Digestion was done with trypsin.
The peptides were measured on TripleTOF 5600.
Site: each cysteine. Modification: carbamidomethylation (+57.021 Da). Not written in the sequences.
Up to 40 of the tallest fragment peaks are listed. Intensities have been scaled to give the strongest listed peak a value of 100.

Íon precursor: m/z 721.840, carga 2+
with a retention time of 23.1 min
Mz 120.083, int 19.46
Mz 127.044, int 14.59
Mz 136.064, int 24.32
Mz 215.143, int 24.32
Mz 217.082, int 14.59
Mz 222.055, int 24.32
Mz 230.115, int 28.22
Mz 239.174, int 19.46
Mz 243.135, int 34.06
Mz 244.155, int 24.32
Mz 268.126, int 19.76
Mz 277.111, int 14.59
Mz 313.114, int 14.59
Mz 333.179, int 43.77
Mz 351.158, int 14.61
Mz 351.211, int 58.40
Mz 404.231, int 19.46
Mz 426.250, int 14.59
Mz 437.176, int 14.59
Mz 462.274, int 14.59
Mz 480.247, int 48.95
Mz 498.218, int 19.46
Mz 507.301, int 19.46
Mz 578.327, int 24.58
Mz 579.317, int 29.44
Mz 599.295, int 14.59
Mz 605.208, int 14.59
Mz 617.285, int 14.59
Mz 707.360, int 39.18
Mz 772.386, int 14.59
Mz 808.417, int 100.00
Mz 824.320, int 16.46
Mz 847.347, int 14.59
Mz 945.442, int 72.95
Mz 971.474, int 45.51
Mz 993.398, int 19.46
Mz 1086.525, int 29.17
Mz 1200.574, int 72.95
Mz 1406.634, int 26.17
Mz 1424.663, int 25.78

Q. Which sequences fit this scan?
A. LENDYTGAVFEGK [probable, 90%]

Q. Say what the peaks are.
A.
333.179  y3
480.247  y4
579.317  y5
707.360  y7
808.417  y8
971.474  y9
1086.525  y10
1200.574  y11
243.135  b2
847.347  b8-NH3
945.442  b9-H2O
230.115  TGA internal
120.083  Imm-F

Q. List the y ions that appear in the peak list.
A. y3, y4, y5, y7, y8, y9, y10 and y11.

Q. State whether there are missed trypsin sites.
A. None were missed.

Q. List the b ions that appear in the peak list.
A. b2.